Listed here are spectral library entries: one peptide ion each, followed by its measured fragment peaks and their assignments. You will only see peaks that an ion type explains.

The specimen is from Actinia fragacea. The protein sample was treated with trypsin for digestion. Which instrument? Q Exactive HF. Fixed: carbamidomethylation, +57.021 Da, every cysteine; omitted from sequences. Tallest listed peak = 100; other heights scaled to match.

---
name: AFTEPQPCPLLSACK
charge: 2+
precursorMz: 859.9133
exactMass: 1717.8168
peaks:
  - mz: 101.071
    intensity: 4
    ann: "Q immonium"
  - mz: 120.081
    intensity: 12
    ann: "F immonium"
  - mz: 129.102
    intensity: 8
    ann: "y1-H2O"
  - mz: 147.112
    intensity: 8
    ann: "y1"
  - mz: 191.118
    intensity: 17
    ann: "a2"
  - mz: 198.123
    intensity: 9
    ann: "int PQ-CO"
  - mz: 213.087
    intensity: 4
    ann: "int TE-H2O"
  - mz: 219.112
    intensity: 25
    ann: "b2"
  - mz: 226.118
    intensity: 48
    ann: "int PQ"
  - mz: 231.097
    intensity: 14
    ann: "int TE"
  - mz: 258.090
    intensity: 12
    ann: "int PC"
  - mz: 302.149
    intensity: 27
    ann: "b3-H2O"
  - mz: 307.142
    intensity: 10
    ann: "y2"
  - mz: 320.159
    intensity: 19
    ann: "b3"
  - mz: 378.180
    intensity: 5
    ann: "y3"
  - mz: 431.192
    intensity: 12
    ann: "b4-H2O"
  - mz: 465.211
    intensity: 19
    ann: "y4"
  - mz: 468.227
    intensity: 5
    ann: "int PCPL"
  - mz: 523.260
    intensity: 12
    ann: "y9++"
  - mz: 578.292
    intensity: 9
    ann: "y5"
  - mz: 635.812
    intensity: 10
    ann: "y11++"
  - mz: 636.316
    intensity: 11
    ann: "y11++ M+1"
  - mz: 674.306
    intensity: 4
    ann: "b6"
  - mz: 788.430
    intensity: 27
    ann: "y7"
  - mz: 948.452
    intensity: 5
    ann: "y8"
  - mz: 1045.514
    intensity: 100
    ann: "y9"
  - mz: 1270.627
    intensity: 52
    ann: "y11"
Confidence: 99%